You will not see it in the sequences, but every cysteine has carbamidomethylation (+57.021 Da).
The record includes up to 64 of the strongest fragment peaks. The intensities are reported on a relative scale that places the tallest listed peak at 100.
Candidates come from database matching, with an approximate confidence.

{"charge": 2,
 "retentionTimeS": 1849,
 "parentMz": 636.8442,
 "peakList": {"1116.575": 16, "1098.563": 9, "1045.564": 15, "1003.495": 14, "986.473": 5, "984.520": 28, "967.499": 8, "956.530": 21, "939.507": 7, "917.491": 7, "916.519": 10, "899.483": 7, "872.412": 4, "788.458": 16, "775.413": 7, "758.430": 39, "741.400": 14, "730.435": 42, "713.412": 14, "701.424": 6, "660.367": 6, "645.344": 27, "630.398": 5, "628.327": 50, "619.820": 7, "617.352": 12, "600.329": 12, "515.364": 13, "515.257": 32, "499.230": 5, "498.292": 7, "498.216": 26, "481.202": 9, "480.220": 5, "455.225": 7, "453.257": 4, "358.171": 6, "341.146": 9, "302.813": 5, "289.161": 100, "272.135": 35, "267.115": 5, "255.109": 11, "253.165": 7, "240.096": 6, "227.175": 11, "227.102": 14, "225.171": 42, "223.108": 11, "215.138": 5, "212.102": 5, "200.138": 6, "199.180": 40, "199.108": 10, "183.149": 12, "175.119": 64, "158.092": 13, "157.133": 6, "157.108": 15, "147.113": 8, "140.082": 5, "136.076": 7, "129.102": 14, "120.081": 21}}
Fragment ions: 175.119 [y1] | 289.161 [y2] | 515.257 [y4] | 775.413 [y6] | 1003.495 [y8] | 1116.575 [y9] | 645.344 [b5] | 758.430 [b6] | 984.520 [b8] | 1098.563 [b9] | 157.108 [y1-H2O] | 158.092 [y1-NH3] | 272.135 [y2-NH3] | 986.473 [y8-NH3] | 253.165 [b2-NH3] | 741.400 [b6-NH3] | 967.499 [b8-NH3] | 617.352 [a5] | 730.435 [a6] | 956.530 [a8] | 628.327 [precursor-NH3++] | 199.108 [int. PE-CO] | 227.102 [int. PE] | 341.146 [int. PEN] | 120.081 [Imm-F]
Top candidate: RINNFIPENR (99%)
Modifications: none
Molecular formula: C55H89N19O16
Theoretical neutral mass: 1271.6735 Da
Error: +0.3 ppm
Share of listed intensity explained: 61%
Bond coverage: 7 of 9
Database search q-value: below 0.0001

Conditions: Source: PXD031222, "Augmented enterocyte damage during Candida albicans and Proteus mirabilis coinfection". Organisms in this study: Candida albicans and Proteus mirabilis HI4320. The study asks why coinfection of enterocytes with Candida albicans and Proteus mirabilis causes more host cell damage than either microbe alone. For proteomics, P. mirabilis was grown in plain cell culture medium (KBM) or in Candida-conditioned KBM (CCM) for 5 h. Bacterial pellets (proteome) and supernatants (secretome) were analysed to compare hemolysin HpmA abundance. Sample details: strain: HI4320; medium: KBM cell culture medium; treatment: none (unconditioned medium); time: 5 h. The proteins underwent trypsin digestion. The spectra were recorded on Q Exactive HF.